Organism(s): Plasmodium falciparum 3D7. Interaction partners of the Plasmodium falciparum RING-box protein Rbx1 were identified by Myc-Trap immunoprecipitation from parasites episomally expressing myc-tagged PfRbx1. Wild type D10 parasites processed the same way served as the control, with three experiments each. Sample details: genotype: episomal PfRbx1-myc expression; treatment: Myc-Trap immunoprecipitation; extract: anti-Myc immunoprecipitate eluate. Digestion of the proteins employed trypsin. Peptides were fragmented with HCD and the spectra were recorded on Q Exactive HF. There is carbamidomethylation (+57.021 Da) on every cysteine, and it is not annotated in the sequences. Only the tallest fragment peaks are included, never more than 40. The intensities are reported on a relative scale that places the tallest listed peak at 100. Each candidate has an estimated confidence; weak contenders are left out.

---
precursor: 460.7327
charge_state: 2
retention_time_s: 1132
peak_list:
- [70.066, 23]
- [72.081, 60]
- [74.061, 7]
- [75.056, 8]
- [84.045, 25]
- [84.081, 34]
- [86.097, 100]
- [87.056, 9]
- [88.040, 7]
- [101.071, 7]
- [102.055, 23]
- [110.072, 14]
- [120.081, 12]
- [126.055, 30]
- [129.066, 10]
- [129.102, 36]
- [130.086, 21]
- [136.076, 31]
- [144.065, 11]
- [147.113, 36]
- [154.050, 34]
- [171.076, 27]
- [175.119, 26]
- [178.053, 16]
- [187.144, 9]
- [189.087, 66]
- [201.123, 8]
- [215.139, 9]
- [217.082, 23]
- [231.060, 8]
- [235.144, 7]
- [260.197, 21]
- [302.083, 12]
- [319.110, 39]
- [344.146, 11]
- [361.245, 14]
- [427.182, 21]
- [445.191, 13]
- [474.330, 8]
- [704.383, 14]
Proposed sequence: SEDDLTLK (confidence 99%)
Calculated monoisotopic mass: 919.4498 Da | Error: +1.1 ppm | From protein: DNA-directed RNA polymerase subunit (PF3D7_0318200, O77375) | Position in protein: 291-298 | Observed mass: 919.451 Da | Residues whose order the peaks leave open: S1-E2
Fragment ions:
| m/z | ion |
|---|---|
| 86.097 | imm L/I |
| 189.087 | a2 |
| 129.102 | y1-H2O |
| 147.113 | y1 |
| 84.081 | imm K-NH3 |
| 84.045 | imm E-H2O |
| 217.082 | b2 |
| 102.055 | imm E |
| 260.197 | y2 |
| 130.086 | y1-NH3 |
| 704.383 | y6 |
| 361.245 | y3 |
| 445.191 | int(DDLT) |
| 344.146 | int(DDL) |
| 474.330 | y4 |
| 74.061 | imm T |
| 88.040 | imm D |